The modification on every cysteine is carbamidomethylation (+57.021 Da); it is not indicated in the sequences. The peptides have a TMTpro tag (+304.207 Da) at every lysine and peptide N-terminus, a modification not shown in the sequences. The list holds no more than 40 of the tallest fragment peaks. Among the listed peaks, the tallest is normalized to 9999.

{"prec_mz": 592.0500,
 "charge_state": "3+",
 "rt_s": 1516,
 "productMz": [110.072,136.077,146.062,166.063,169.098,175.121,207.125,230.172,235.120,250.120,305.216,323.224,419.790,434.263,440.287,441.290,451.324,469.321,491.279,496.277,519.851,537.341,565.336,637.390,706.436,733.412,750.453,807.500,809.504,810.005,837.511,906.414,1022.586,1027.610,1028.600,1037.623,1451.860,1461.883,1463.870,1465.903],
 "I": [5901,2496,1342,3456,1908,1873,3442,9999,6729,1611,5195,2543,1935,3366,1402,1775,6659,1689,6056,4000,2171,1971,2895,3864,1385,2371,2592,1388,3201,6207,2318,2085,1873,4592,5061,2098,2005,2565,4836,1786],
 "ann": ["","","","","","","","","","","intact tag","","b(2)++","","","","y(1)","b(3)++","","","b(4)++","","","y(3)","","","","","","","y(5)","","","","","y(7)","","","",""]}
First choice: KTVTVGEK (confidence 0.99)
Modifications: only the fixed ones
Error: +5.6 ppm
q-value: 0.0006
Source protein: Unconventional myosin-IXa (Myo9a, Q8C170)
Residues: 474-481
Protein's organism: Mus musculus

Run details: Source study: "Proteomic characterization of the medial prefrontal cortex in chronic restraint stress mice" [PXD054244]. The sample originates from Mus musculus. Recorded for this sample: material: medial prefrontal cortex. enzyme=trypsin. The instrument used was Orbitrap Fusion Lumos.